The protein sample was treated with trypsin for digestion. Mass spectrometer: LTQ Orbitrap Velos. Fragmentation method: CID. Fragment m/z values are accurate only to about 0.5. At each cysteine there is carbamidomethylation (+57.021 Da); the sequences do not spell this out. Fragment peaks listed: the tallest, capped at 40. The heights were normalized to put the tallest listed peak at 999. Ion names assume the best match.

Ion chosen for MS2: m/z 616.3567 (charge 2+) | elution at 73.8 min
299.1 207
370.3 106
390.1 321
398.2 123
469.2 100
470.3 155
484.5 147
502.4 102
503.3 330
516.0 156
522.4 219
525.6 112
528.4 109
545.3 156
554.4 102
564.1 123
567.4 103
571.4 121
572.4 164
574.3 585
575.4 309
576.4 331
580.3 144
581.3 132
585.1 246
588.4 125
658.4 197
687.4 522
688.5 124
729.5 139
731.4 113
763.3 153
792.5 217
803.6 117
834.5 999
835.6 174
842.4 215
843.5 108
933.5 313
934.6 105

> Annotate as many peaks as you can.
390.1 = y3 | 503.3 = y4 | 574.3 = y5 | 687.4 = y6 | 834.5 = y7 | 933.5 = y8 | 299.1 = b3 | 398.2 = b4 | 545.3 = b5 | 658.4 = b6 | 729.5 = b7 | 842.4 = b8 | 528.4 = b5-NH3 | 370.3 = a4 | 688.5 = y6 13C | 835.6 = y7 13C | 843.5 = b8 13C | 934.6 = y8 13C

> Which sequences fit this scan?
LGQVFIALNEK - 99%

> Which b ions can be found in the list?
b3, b4, b5, b6, b7 and b8.

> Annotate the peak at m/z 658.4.
You are looking at b6 at m/z 658.4, which corresponds to the first 6 residues (LGQVFI), charge 1+.

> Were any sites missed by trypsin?
No.

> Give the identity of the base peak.
Identity of m/z 834.5: y7 - the last 7 residues (FIALNEK), charge 1+.